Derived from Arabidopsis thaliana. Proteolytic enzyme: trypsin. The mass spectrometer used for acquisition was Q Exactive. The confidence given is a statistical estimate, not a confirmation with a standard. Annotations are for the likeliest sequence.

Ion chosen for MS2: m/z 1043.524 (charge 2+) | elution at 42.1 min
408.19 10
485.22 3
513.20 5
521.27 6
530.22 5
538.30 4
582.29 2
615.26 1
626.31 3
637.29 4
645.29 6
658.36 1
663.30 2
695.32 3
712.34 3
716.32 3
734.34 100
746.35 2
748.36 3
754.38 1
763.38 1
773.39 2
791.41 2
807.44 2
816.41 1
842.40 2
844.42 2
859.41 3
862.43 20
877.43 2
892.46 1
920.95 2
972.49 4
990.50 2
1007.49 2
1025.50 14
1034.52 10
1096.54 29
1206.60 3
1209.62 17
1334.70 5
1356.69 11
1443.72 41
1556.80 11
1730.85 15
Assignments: 637.29 = y6+, 645.29 = internal PPSFTD, 734.34 = y7+, 844.42 = y8-H2O+, 859.41 = b7-H2O+, 862.43 = y8+, 877.43 = b7+, 920.95 = y16-H2O++, 972.49 = b8-H2O+, 1007.49 = y9-H2O+, 1025.50 = y9+, 1034.52 = prec-H2O++, 1096.54 = y10+, 1206.60 = b10-H2O+, 1209.62 = y11+, 1334.70 = b11-H2O+, 1356.69 = y12+, 1443.72 = y13+, 1556.80 = y14+, 1730.85 = y15+
Proposed peptide: QVQC[+71.0371]ISFIAYKPPSFTDA (high, 90%)
Mods: propionamide on C4
Chemical formula: C96H144N22O28S
Theoretical neutral mass: 2085.0241 Da
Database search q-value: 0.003
Measured neutral mass: 2085.033 Da
Order not fixed by the main ion series: Q1-Q3, P13-A18